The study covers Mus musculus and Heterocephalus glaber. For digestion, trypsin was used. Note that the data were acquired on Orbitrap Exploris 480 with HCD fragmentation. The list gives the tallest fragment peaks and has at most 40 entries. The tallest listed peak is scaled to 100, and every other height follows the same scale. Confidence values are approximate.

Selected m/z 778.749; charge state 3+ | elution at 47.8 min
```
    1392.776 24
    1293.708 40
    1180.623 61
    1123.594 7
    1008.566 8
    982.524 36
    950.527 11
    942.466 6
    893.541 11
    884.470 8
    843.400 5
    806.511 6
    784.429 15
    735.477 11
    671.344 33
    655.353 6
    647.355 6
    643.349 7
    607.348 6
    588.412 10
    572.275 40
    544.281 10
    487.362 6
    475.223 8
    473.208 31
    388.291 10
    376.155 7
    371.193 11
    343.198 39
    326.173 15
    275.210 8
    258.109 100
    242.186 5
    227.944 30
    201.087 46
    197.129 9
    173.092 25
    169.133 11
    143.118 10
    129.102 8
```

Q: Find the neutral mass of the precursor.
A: The calculation (m/z − 1.00728) × 3 returns 2333.225 Da.

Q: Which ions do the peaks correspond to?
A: y2 at 275.21, y3 at 388.29, y4 at 487.36, y5 at 588.41, y6 at 735.48, y7 at 806.51, y8 at 893.54, y9 at 1008.57, y10 at 1123.59, y11 at 1180.62, y12 at 1293.71, y12^2 at 647.36, y13 at 1392.78, y16^2 at 884.47, y18^2 at 982.52, b2 at 201.09, b3 at 258.11, b4 at 371.19, b8 at 843.40, b9 at 942.47, y1-18 at 129.10, y18-64^2 at 950.53, a2 at 173.09, a4 at 343.20, PV-28 internal at 169.13, PV internal at 197.13, LK internal at 242.19, PVE internal at 326.17, VEM(ox) internal at 376.16, PVEM(ox) internal at 473.21, VEM(ox)V internal at 475.22, PVEM(ox)V internal at 572.28, PVEM(ox)VV internal at 671.34

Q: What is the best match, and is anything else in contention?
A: AEGLPVEM(ox)VVIGDDSAFTVLKK - 0.99